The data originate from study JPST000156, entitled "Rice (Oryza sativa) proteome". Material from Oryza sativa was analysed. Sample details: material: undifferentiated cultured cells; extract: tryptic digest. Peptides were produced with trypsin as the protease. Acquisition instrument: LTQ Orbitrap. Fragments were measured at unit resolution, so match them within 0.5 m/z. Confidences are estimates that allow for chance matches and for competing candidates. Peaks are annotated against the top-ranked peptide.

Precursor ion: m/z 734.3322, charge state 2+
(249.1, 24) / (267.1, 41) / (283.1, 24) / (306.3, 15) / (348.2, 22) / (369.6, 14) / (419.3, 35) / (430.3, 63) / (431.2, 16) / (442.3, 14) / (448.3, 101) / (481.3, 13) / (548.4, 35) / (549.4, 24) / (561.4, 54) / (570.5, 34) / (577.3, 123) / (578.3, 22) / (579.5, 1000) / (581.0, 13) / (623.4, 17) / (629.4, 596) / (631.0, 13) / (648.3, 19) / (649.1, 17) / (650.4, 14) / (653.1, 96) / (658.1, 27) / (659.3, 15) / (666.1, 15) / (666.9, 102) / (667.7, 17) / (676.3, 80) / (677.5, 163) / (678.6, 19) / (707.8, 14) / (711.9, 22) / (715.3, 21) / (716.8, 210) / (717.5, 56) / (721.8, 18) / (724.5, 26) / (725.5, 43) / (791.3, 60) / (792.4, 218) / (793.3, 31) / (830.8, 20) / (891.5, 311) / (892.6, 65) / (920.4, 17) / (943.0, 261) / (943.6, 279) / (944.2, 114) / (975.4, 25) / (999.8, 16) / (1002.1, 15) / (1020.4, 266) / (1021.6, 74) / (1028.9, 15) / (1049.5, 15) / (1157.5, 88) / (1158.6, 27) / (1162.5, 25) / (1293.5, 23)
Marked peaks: 283.1 [a2], 419.3 [y3], 430.3 [b3-H2O], 431.2 [b3-H2O isotope], 448.3 [b3], 548.4 [y4], 577.3 [b4], 578.3 [b4 isotope], 579.5 [y9++], 653.1 [y10++], 676.3 [b5], 677.5 [y5], 678.6 [y5 isotope], 725.5 [p-H2O++], 791.3 [b6], 792.4 [y6], 793.3 [y6 isotope], 891.5 [y7], 892.6 [y7 isotope], 920.4 [b7], 1020.4 [y8], 1021.6 [y8 isotope], 1157.5 [y9], 1158.6 [y9 isotope], 1162.5 [b9], 1293.5 [b10]
Match: YFHEVDEELMR
Estimated probability: 0.99
Formula: C65H94N16O21S
Monoisotopic mass: 1466.6500 Da
Precursor error: -0.1 ppm
Intensity explained: 57%
Bonds covered: 10 of 10
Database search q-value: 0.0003
Protein's organism: Oryza sativa
Order taken from the database: none